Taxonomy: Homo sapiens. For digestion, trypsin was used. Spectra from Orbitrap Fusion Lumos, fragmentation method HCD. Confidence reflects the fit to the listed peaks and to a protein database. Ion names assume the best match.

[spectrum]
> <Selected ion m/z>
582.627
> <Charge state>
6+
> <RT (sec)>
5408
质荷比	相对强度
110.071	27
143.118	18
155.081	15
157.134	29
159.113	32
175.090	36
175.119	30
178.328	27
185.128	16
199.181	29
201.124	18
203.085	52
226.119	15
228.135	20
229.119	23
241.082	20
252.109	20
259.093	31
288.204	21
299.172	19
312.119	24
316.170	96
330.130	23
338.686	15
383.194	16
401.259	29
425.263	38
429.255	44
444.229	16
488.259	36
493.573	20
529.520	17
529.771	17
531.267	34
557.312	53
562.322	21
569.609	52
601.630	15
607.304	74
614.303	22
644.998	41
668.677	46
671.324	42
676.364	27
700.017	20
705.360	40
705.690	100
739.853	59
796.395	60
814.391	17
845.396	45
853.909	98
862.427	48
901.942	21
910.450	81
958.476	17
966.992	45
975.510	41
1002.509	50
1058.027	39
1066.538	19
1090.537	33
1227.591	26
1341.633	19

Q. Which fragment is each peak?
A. 110.071 -> immonium H, 157.134 -> int AL-CO, 175.090 -> a(2), 175.119 -> y(1), 185.128 -> int AL, 201.124 -> int VE-CO, 203.085 -> b(2), 228.135 -> int VQ, 229.119 -> int VE, 241.082 -> int EE-H2O, 252.109 -> int HN, 259.093 -> int EE, 288.204 -> y(2), 299.172 -> int AVQ, 312.119 -> int EEA-H2O, 316.170 -> b(3), 330.130 -> int EEA, 338.686 -> y(5)(2+), 401.259 -> a(4), 425.263 -> y(3), 429.255 -> b(4), 488.259 -> y(8)(2+), 493.573 -> y(12)(3+), 531.267 -> y(13)(3+), 557.312 -> b(5), 562.322 -> y(4), 569.609 -> y(14)(3+), 607.304 -> y(15)(3+), 614.303 -> y(10)(2+), 644.998 -> y(16)(3+), 668.677 -> y(17)(3+), 671.324 -> y(11)(2+), 676.364 -> y(5), 739.853 -> y(12)(2+), 796.395 -> y(13)(2+), 814.391 -> b(8)-H2O, 845.396 -> y(7)-NH3, 853.909 -> y(14)(2+), 862.427 -> y(7), 901.942 -> y(15)-NH3(2+), 910.450 -> y(15)(2+), 958.476 -> y(8)-NH3, 966.992 -> y(16)(2+), 975.510 -> y(8), 1002.509 -> y(17)(2+), 1058.027 -> y(18)-NH3(2+), 1066.538 -> y(18)(2+), 1090.537 -> y(9), 1227.591 -> y(10), 1341.633 -> y(11)

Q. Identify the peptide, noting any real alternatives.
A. MALIQMGSVEEAVQALIDLHNHDLGENHHLR (0.99)

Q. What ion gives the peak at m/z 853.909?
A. The ion y(14)(2+) accounts for m/z 853.909: the last 14 residues (DLHNHDLGENHHLR), charge 2+.

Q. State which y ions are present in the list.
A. y1, y2, y3, y4, y5, y7, y8, y9, y10, y11, y12, y13, y14, y15, y16, y17 and y18.

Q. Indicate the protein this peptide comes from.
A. Polypyrimidine tract-binding protein 1 (PTBP1, P26599), residues 519 to 549.

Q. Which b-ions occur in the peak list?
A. b2, b3, b4 and b5.